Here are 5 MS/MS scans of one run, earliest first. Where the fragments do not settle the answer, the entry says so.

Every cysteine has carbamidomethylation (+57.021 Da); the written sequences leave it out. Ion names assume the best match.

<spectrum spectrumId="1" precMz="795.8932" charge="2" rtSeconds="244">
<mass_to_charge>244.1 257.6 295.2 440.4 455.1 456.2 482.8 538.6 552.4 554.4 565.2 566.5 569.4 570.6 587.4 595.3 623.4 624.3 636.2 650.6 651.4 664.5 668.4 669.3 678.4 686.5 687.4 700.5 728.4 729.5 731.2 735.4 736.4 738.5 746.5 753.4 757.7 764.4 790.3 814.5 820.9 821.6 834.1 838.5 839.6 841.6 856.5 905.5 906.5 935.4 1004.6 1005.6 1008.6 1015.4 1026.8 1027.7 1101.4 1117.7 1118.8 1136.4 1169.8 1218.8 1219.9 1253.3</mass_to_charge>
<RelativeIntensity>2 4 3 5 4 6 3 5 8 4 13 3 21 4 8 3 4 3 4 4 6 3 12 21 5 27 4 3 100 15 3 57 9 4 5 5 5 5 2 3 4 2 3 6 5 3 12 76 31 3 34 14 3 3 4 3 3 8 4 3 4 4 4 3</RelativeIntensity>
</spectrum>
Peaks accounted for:
565.2	y4
678.4	y5 +I
735.4	y6 +G
905.5	y8 +IG
1004.6	y9 +V
1117.7	y10 +L
1218.8	y11 +T
738.5	y13(2+) +QE
244.1	b2 +DQ
587.4	b5 +ETL
686.5	b6 +V
856.5	b8 +IG
456.2	b4-H2O
569.4	b5-H2O
668.4	b6-H2O
669.3	b6-NH3
838.5	b8-H2O
1008.6	b10-H2O
687.4	b6 13C
736.4	y6 13C
906.5	y8 13C
1005.6	y9 13C
1118.8	y10 13C
Top hit: DQETLVIGGIM(ox)QDR
P(correct): 0.95
Error: -0.0 ppm

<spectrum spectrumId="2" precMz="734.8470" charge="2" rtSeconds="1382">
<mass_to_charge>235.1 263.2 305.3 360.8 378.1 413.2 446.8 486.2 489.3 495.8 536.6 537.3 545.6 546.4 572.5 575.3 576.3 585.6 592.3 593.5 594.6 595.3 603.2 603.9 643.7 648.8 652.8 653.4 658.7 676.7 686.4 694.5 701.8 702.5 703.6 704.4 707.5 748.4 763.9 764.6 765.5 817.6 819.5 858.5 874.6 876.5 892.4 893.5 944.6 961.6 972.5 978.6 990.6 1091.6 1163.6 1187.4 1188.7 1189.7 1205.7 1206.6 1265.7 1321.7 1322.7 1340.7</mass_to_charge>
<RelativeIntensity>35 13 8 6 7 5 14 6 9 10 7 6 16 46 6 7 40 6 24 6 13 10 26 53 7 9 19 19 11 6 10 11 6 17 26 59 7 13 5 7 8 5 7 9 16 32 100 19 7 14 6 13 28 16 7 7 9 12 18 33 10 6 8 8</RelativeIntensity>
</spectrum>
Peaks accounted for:
305.3	y3 +TGK
704.4	y6 +GRW
819.5	y7 +D
876.5	y8 +G
990.6	y9 +N
495.8	y9(2+)
1091.6	y10 +T
546.4	y10(2+)
1206.6	y11 +D
603.9	y11(2+)
653.4	y12(2+) +V
263.2	b2 +YV
378.1	b3 +D
765.5	b7
978.6	b9 +GR
1265.7	b11 +WT
1322.7	b12 +G
686.4	y6-H2O
858.5	y8-H2O
972.5	y9-H2O
537.3	y10-H2O(2+)
575.3	b5-H2O
576.3	b5-NH3
748.4	b7-NH3
235.1	a2
Top hit: YVDTNGDGRWTGK
P(correct): 0.99
Error: +3.5 ppm

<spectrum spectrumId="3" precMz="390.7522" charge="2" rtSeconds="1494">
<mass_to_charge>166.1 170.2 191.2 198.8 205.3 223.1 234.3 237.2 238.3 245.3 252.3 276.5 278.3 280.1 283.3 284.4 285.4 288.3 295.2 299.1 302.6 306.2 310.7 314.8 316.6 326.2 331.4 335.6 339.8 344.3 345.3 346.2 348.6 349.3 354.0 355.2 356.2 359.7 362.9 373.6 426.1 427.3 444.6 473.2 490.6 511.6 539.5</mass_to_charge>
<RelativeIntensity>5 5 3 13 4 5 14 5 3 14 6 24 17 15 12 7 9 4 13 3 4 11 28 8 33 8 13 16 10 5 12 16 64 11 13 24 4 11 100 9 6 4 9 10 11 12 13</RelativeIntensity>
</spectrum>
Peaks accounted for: none
Top hit: unidentified

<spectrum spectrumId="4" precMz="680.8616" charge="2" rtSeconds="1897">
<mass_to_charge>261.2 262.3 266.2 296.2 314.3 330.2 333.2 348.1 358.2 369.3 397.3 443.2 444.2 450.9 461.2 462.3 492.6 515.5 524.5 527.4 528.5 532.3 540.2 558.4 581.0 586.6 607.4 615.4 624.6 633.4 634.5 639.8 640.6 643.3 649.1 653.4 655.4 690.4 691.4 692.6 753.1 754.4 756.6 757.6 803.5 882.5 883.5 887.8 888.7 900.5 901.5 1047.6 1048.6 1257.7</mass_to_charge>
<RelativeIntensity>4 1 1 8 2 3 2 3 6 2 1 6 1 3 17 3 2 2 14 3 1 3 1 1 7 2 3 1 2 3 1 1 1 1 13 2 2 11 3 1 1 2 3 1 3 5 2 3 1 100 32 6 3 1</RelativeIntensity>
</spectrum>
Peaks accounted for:
333.2	y3 +ADK
532.3	y5 +AQ
633.4	y6 +T
690.4	y7 +G
803.5	y8 +L
900.5	y9 +P
450.9	y9(2+)
1047.6	y10 +M(ox)
524.5	y10(2+)
581.0	y11(2+) +L
624.6	y12(2+) +S
314.3	b3 +LSL
296.2	b3-H2O
653.4	b6-H2O
461.2	y4 or b4
634.5	y6 13C
691.4	y7 13C
901.5	y9 13C
1048.6	y10 13C
Top hit: LSLM(ox)PLGTAQADK
P(correct): 0.99
Error: +1.4 ppm

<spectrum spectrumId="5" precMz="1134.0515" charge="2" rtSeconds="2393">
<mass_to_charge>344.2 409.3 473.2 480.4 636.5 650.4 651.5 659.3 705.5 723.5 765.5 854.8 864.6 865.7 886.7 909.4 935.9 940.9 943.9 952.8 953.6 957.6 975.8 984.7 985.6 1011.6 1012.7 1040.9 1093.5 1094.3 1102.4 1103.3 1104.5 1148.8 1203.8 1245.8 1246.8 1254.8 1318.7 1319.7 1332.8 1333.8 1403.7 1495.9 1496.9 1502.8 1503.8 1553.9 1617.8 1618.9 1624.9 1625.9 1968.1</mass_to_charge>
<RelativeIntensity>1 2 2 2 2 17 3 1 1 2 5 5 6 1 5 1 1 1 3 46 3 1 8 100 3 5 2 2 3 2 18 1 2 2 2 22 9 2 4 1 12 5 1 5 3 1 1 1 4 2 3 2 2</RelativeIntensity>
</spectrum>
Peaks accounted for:
409.3	y3 +SFR
480.4	y4 +A
650.4	y6 +GL
765.5	y7 +D
864.6	y8 +V
1011.6	y9 +F
1148.8	y10 +H
1245.8	y11 +P
1332.8	y12 +S
1495.9	y13 +Y
1624.9	y14 +E
886.7	y15(2+) +M(ox)
984.7	y17(2+) +PV
1403.7	b11
1502.8	b12 +V
1617.8	b13 +D
975.8	y17-H2O(2+)
651.5	y6 13C
865.7	y8 13C
1012.7	y9 13C
1246.8	y11 13C
1333.8	y12 13C
1496.9	y13 13C
1503.8	b12 13C
1618.9	b13 13C
1625.9	y14 13C
Top hit: WIPVM(ox)EYSPHFVDGLASFR
P(correct): 0.99
Error: +0.1 ppm

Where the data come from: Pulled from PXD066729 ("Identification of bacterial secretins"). The sample: material: cell envelope. Proteins were digested with trypsin. Fragmentation: CID; instrument: LTQ Orbitrap Elite. Fragment m/z values are accurate only to about 0.5.